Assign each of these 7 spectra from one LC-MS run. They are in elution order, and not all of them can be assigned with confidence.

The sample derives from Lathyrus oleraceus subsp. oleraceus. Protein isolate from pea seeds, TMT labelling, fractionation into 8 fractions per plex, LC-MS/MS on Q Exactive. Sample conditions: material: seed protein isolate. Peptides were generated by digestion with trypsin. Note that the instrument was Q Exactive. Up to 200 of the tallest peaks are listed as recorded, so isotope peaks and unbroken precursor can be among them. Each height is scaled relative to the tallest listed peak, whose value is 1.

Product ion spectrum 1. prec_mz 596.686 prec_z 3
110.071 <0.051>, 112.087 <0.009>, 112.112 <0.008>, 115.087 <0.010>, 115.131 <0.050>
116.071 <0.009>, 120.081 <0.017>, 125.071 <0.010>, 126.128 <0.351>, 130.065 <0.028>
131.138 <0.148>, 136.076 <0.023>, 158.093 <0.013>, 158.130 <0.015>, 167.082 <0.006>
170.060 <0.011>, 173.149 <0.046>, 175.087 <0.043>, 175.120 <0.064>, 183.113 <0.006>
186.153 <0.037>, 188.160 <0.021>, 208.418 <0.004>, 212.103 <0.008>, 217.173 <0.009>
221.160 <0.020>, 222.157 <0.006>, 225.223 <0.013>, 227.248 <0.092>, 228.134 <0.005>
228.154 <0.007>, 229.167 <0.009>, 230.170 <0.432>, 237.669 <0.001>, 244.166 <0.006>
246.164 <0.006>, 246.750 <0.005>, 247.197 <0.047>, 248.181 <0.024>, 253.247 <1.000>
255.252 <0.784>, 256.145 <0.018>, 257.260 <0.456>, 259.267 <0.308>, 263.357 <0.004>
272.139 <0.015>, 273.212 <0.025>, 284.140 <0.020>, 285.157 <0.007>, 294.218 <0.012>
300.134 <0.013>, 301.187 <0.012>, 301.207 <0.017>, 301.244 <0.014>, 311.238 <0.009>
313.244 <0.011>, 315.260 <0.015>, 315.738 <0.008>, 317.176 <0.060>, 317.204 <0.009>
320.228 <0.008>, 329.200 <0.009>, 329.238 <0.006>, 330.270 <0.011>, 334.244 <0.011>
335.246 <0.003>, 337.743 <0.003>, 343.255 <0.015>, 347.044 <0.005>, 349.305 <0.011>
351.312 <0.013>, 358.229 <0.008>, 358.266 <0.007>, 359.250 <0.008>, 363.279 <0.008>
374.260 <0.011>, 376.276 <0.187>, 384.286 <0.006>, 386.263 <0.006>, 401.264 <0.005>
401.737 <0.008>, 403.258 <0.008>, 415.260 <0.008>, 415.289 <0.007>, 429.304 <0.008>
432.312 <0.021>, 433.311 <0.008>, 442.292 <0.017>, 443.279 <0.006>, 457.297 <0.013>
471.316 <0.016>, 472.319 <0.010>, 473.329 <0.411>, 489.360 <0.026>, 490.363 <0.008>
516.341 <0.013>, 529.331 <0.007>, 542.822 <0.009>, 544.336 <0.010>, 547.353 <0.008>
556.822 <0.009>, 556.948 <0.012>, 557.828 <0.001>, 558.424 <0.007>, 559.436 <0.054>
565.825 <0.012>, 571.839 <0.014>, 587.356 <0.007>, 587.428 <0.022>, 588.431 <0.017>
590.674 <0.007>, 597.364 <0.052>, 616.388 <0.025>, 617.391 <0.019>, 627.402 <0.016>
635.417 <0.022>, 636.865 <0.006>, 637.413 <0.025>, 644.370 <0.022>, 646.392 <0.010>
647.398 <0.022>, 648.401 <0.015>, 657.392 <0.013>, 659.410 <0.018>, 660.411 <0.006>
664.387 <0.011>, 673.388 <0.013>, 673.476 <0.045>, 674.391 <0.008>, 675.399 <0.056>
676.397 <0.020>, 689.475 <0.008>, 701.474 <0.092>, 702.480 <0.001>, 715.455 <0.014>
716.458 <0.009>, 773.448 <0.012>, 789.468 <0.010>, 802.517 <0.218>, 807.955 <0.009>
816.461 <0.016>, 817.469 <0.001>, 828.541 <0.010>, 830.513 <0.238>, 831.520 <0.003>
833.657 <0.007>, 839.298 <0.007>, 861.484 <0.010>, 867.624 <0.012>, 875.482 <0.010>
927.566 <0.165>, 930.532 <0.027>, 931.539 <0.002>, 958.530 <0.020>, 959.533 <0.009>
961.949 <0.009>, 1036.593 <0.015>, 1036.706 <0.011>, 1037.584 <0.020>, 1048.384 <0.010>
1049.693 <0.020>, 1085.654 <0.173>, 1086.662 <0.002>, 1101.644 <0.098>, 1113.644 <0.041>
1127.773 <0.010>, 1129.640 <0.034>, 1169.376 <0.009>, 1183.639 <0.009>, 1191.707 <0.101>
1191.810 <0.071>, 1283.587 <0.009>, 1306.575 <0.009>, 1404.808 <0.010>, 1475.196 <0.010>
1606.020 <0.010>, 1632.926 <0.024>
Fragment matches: 126.128 is tag reporter, 131.138 is tag reporter, 230.170 is whole tag, 294.218 is b1 2+, 358.266 is y1-H2O, 359.250 is y1-NH3, 376.276 is y1, 473.329 is y2, 559.436 is a1, 587.428 is b1, 588.431 is b1 13C, 657.392 is y3-H2O, 673.476 is a2, 675.399 is y3, 676.397 is y3 13C, 701.474 is b2, 702.480 is b2 13C, 802.517 is a3, 830.513 is b3, 831.520 is b3 13C, 861.484 is y4, 927.566 is b4, 958.530 is y5, 959.533 is y5 13C, 1085.654 is a5, 1086.662 is a5 13C, 1113.644 is b5
First choice: [TMT6plex]-K[TMT6plex]NEPWW[Oxidation]PK[TMT6plex], probability 70%; anything else, probability 30%

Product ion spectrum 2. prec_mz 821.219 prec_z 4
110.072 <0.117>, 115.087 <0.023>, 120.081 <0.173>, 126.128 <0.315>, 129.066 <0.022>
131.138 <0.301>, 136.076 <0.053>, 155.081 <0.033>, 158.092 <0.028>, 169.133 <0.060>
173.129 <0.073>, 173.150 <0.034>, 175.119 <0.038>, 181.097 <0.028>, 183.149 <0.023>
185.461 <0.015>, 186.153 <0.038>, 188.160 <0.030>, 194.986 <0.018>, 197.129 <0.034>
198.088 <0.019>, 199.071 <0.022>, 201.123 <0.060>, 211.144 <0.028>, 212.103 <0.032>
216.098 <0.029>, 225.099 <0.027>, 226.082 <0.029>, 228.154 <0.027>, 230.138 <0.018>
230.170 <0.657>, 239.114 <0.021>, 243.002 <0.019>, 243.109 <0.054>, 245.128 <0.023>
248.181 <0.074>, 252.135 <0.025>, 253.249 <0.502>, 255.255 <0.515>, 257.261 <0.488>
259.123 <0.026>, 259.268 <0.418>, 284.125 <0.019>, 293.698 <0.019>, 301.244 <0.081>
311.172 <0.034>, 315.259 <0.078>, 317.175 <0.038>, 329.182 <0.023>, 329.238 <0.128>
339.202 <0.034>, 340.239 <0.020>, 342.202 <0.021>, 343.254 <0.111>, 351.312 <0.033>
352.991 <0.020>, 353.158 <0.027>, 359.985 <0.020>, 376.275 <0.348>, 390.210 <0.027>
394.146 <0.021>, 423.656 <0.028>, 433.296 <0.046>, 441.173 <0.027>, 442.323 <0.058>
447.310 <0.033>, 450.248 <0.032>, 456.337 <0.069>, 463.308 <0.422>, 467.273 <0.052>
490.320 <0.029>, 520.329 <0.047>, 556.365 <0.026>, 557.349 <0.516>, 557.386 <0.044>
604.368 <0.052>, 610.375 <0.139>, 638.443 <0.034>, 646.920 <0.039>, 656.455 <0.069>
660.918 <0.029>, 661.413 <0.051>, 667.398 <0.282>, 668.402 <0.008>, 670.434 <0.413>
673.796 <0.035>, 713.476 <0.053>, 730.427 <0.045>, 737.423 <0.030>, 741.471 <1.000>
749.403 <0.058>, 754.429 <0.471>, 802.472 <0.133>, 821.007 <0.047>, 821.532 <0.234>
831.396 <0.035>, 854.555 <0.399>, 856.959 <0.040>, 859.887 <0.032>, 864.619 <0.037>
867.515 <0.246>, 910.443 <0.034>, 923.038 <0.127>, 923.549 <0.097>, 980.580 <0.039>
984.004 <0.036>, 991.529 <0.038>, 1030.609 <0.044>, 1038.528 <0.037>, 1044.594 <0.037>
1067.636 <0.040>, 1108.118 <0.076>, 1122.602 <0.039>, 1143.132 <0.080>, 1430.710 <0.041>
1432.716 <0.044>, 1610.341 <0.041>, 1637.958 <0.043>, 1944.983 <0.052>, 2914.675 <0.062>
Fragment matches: 120.081 is immonium F, 126.128 is tag reporter, 131.138 is tag reporter, 155.081 is internal PG, 169.133 is internal PV-CO, 173.129 is internal SI-CO, 183.149 is internal IP-CO, 197.129 is internal PV, 198.088 is internal QS-H2O, 201.123 is internal SI, 211.144 is internal IP, 216.098 is internal QS, 230.170 is whole tag, 243.109 is internal QN, 301.244 is a1, 311.172 is internal QSI-H2O, 329.182 is internal QSI, 329.238 is b1, 342.202 is internal LDL, 376.275 is y1, 442.323 is b2, 463.308 is y2, 557.349 is b3, 610.375 is y3, 667.398 is y4, 668.402 is y4 13C, 670.434 is b4, 713.476 is a5, 741.471 is b5, 754.429 is y5, 802.472 is b13 2+, 854.555 is b6, 867.515 is y6, 923.038 is b15 2+, 1067.636 is y8, 1108.118 is b18 2+, 1143.132 is b19-NH3 2+
First choice: [TMT6plex]-VLDLAIPVN[Deamidated]RPGQIQNQQSILSGFSK[TMT6plex], probability 70%; [TMT6plex]-VLDLAIPVNRPGQ[Deamidated]IQNQQSILSGFSK[TMT6plex], probability 25%

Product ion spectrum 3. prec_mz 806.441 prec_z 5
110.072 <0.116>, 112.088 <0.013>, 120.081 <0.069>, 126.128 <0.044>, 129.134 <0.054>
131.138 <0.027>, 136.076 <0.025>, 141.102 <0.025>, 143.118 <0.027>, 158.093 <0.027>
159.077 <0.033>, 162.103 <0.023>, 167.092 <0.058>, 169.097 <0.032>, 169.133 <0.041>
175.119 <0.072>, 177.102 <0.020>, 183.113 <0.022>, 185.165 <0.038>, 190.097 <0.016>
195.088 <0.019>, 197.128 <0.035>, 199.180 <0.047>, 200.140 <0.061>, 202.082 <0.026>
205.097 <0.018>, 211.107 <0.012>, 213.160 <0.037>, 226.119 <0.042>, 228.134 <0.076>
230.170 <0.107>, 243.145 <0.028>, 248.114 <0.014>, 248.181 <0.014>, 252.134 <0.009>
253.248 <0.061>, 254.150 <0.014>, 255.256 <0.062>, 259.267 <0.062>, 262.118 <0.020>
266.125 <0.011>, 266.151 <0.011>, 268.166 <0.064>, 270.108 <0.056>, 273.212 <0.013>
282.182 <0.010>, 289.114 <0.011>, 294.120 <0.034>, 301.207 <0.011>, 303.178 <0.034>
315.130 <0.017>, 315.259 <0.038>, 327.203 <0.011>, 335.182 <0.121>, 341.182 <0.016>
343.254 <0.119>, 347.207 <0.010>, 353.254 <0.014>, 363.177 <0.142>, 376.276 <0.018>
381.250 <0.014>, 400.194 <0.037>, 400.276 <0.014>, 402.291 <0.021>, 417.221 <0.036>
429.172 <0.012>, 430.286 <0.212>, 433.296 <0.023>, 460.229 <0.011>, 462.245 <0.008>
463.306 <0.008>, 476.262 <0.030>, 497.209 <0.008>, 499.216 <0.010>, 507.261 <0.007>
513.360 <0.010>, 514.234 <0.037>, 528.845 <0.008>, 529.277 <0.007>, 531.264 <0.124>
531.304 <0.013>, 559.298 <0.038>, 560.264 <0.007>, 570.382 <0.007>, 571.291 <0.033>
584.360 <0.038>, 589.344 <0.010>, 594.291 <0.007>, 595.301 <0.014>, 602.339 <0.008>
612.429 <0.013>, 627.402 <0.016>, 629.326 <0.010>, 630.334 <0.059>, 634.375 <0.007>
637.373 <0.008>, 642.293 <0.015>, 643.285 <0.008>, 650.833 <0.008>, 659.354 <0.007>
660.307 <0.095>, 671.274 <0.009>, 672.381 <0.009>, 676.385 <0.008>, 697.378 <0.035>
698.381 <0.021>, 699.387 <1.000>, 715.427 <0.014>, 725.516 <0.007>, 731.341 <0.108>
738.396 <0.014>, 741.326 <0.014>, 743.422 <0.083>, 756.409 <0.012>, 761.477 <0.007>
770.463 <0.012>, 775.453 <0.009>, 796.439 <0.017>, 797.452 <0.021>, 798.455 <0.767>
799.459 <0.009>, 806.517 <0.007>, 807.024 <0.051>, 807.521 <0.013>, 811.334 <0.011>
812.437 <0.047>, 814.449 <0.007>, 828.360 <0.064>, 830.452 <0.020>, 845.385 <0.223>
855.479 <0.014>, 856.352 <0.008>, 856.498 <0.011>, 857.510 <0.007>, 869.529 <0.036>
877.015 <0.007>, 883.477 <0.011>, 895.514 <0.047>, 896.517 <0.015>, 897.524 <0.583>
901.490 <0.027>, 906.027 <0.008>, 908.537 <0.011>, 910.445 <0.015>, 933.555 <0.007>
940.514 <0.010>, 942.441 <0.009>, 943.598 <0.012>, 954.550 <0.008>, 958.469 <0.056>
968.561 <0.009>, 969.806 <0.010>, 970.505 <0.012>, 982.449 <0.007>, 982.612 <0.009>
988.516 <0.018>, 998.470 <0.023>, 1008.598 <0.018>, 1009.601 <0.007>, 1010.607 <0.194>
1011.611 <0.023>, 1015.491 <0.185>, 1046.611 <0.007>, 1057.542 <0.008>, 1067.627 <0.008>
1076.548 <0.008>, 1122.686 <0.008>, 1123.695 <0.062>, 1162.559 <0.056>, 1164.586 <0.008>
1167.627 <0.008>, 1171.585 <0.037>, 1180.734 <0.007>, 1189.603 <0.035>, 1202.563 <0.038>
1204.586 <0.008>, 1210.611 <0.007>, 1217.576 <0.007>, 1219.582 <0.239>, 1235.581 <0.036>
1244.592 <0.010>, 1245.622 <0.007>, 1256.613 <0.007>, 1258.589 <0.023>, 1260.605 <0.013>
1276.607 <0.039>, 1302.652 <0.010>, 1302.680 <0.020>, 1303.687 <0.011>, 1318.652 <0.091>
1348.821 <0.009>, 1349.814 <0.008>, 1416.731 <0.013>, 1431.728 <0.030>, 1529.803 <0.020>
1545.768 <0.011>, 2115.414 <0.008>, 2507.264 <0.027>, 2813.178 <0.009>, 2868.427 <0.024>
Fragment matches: 110.072 is immonium H, 112.088 is immonium R-NH3, 120.081 is immonium F, 126.128 is tag reporter, 129.134 is tag reporter, 131.138 is tag reporter, 158.093 is y1-NH3, 175.119 is y1, 226.119 is internal PAG, 230.170 is whole tag, 262.118 is internal GFG, 266.125 is internal AGH, 282.182 is internal IPA, 289.114 is internal SSN, 303.178 is y2, 315.130 is internal NAE, 363.177 is internal PAGH, 381.250 is internal VIPA, 400.194 is y3-NH3, 417.221 is y3, 429.172 is internal NAEN, 460.229 is internal PAGHP, 514.234 is y4-NH3, 531.264 is y4, 559.298 is internal PAGHPV, 642.293 is y5-H2O, 643.285 is y5-NH3, 660.307 is y5, 731.341 is y6, 828.360 is y7-NH3, 845.385 is y7, 958.469 is y8, 998.470 is y18 2+, 1015.491 is y9, 1162.559 is y10, 1202.563 is y11-NH3, 1219.582 is y11
First choice: [TMT6plex]-GDVFVIPAGHPVSVK[TMT6plex]ASSNLDLFGFGINAENNQR, probability 90%
Modifications: a TMT 6/10/11-plex tag on the N-terminus and a TMT 6/10/11-plex tag on K15; Intensity explained: 27%

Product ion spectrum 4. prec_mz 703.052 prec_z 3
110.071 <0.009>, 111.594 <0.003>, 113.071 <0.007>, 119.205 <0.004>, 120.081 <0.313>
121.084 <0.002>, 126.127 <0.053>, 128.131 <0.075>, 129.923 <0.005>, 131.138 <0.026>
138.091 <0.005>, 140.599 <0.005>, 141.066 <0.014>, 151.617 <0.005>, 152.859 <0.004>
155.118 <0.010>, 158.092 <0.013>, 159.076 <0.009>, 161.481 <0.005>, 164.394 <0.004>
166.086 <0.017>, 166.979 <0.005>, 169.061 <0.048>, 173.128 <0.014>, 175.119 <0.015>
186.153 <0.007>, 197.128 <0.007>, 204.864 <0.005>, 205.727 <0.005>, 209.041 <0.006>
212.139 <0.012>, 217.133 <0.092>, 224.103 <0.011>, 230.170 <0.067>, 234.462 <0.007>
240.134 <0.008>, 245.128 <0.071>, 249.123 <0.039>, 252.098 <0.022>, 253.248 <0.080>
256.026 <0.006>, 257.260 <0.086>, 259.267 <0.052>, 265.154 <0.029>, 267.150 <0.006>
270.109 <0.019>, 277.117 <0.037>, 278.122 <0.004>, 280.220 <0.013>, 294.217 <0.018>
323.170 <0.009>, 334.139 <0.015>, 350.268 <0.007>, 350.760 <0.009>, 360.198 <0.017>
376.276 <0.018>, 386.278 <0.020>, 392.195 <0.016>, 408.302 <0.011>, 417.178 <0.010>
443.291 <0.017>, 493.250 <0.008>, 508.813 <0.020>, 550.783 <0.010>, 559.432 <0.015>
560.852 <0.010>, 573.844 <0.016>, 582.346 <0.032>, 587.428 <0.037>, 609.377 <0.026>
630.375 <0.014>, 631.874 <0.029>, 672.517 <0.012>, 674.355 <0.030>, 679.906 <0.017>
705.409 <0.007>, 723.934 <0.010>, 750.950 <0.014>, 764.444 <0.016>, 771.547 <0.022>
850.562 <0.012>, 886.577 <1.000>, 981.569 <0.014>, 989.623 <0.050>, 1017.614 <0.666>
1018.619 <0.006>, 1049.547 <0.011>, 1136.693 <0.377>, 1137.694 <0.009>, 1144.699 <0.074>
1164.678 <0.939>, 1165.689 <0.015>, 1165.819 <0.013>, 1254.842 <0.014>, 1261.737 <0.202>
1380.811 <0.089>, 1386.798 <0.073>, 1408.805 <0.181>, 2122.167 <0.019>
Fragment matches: 120.081 is immonium F, 121.084 is immonium F 13C, 126.127 is tag reporter, 128.131 is tag reporter, 131.138 is tag reporter, 141.066 is internal GT-H2O, 159.076 is internal GT, 166.086 is y1, 217.133 is internal FP-CO, 230.170 is whole tag, 245.128 is internal FP, 249.123 is internal FE-CO, 265.154 is y2, 277.117 is internal FE, 278.122 is internal FE 13C, 294.217 is b1 2+, 334.139 is internal FEG, 350.760 is b2 2+, 386.278 is b3 2+, 392.195 is internal FPF, 559.432 is a1, 573.844 is b6-H2O 2+, 587.428 is b1, 672.517 is a2, 771.547 is b3, 886.577 is b4, 989.623 is a5, 1017.614 is b5, 1018.619 is b5 13C, 1136.693 is a6, 1137.694 is a6 13C, 1164.678 is b6, 1165.689 is b6 13C, 1261.737 is b7, 1380.811 is a8, 1408.805 is b8
First choice: [TMT6plex]-K[TMT6plex]IADMFPFFEGTVF, probability 99%
Modifications: a TMT 6/10/11-plex tag on the N-terminus and a TMT 6/10/11-plex tag on K1; Intensity explained: 81%

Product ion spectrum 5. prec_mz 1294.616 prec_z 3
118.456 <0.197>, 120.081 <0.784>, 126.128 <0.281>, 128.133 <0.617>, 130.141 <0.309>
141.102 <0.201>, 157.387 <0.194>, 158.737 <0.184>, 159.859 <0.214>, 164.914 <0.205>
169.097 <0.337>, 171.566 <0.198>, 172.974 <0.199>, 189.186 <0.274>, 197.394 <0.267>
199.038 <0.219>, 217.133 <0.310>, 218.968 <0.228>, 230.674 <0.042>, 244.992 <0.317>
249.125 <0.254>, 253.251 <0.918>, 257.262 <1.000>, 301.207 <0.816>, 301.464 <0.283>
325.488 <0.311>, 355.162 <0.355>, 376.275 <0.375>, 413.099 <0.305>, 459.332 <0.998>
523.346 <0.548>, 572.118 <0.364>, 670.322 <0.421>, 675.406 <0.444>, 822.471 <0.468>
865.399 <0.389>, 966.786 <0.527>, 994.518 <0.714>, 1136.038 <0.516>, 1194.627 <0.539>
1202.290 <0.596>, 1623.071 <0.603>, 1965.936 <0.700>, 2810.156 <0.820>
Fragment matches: 120.081 is immonium F, 126.128 is tag reporter, 128.133 is tag reporter, 130.141 is tag reporter, 301.207 is b1, 355.162 is internal PAEG, 376.275 is y1, 523.346 is y2, 675.406 is b4, 822.471 is b5, 994.518 is b7
First choice: [TMT6plex]-AIFNFGDSNSDTGGFFSAFPAEGPPFGMTYFK[TMT6plex], probability 60%; anything else, probability 40%

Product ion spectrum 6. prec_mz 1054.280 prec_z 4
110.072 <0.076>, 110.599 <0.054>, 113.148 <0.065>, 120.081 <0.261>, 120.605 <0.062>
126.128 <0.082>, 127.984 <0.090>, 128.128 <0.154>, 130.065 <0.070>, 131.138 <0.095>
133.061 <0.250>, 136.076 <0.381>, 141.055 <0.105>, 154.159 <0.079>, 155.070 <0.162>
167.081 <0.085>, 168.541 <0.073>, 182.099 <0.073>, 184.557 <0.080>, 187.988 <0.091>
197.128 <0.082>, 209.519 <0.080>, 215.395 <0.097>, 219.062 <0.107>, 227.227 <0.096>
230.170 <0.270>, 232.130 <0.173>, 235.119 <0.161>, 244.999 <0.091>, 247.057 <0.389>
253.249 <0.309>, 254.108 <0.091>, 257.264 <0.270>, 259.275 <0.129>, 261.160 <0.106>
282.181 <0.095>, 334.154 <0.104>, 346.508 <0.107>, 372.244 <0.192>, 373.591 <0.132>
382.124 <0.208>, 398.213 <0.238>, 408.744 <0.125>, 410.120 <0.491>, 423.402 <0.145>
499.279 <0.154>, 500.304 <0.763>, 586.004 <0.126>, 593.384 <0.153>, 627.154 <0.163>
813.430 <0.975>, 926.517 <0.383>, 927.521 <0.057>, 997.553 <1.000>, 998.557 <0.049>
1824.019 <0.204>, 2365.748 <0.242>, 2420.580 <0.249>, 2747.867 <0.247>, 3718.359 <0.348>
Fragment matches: 110.072 is immonium H, 120.081 is immonium F, 126.128 is tag reporter, 128.128 is tag reporter, 131.138 is tag reporter, 133.061 is y1, 136.076 is immonium Y, 230.170 is whole tag, 232.130 is y2, 282.181 is internal IAP, 372.244 is b2, 410.120 is internal PC[+45.9877]Y, 500.304 is b3, 813.430 is b6, 926.517 is b7, 927.521 is b7 13C, 997.553 is b8, 998.557 is b8 13C
First choice: [+229.1629]-AAQPSEIAPC[+45.9877]YLFLASLQDSSYFTGQVLHPNGGMIVN, probability 60%; anything else, probability 40%

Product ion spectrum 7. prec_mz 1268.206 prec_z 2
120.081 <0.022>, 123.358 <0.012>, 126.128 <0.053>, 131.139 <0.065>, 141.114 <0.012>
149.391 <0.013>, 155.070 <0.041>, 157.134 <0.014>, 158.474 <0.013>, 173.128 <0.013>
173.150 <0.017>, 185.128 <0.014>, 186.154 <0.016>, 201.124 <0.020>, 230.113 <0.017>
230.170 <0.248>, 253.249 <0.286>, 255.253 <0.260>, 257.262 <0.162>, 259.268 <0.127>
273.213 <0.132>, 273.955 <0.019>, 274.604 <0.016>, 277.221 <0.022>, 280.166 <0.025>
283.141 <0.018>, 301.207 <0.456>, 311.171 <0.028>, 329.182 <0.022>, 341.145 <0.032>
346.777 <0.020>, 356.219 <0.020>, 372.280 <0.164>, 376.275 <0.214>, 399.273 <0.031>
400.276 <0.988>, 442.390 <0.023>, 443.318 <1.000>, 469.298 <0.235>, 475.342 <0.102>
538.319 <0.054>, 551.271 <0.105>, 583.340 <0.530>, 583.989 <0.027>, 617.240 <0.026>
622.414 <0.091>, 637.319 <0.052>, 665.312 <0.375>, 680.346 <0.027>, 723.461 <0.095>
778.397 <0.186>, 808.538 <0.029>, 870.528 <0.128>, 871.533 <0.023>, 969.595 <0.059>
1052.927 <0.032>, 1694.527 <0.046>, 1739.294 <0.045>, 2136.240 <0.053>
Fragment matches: 120.081 is immonium F, 126.128 is tag reporter, 131.139 is tag reporter, 157.134 is internal AL-CO, 173.128 is internal TV-CO, 185.128 is internal AL, 201.124 is internal TV, 230.113 is internal GAT, 230.170 is whole tag, 273.213 is a1, 301.207 is b1, 329.182 is internal GATV, 372.280 is a2, 376.275 is y1, 400.276 is b2, 475.342 is y2, 551.271 is b3, 622.414 is y3, 637.319 is a4, 665.312 is b4, 723.461 is y4, 778.397 is b5, 870.528 is y5, 871.533 is y5 13C, 969.595 is y6
First choice: [+229.1629]-AVC[+47.9847]NLFALEGATVVFTFVK[+229.1629], probability 40%; anything else, probability 60%